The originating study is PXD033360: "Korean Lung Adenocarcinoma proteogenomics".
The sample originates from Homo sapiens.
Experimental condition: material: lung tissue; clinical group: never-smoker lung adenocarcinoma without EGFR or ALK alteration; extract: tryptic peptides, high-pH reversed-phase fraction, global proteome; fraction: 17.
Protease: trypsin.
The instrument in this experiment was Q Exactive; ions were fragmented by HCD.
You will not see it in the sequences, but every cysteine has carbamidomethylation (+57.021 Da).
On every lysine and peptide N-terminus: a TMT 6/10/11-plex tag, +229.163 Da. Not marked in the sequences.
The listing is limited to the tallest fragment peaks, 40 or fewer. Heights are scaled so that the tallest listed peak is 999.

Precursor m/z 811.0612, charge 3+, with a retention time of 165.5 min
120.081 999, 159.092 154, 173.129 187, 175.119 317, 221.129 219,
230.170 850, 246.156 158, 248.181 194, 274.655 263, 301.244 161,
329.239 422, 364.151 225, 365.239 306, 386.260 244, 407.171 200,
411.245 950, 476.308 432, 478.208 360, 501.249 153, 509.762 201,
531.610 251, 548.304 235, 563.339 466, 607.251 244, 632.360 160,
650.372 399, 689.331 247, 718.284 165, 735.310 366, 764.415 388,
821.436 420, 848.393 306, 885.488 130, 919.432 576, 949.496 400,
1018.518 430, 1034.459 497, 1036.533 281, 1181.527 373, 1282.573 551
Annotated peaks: no ion series assigned
Rank 1: unassigned